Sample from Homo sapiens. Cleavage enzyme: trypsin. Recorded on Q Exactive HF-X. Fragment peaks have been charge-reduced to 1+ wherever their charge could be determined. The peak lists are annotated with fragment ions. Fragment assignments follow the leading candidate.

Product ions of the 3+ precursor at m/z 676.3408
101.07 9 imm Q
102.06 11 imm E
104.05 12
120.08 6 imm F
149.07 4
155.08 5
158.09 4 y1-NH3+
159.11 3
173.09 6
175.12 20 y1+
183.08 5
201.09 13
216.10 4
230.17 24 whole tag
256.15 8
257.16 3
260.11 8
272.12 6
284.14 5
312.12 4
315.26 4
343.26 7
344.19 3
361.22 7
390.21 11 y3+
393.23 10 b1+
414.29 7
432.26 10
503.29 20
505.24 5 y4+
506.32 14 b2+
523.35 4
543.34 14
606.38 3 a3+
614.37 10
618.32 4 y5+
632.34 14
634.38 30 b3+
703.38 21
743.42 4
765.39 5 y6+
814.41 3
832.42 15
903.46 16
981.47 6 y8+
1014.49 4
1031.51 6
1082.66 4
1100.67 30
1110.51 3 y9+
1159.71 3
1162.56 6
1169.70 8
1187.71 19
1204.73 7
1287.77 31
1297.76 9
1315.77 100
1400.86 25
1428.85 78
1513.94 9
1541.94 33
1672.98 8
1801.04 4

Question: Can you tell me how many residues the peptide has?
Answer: 14 residues.

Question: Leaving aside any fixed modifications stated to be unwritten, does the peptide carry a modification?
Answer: Yes, modified as follows: a TMT 6/10/11-plex tag on the N-terminus.

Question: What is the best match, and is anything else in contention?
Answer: (tmt)-YIQPWESEFIDSQR
Match confidence: very strong

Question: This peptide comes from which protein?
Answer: Pre-mRNA-processing-splicing factor 8 (PRPF8, Q6P2Q9), residues 1371 to 1384.

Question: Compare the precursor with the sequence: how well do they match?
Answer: theoretical_mz=676.3406; error=+0.3 ppm.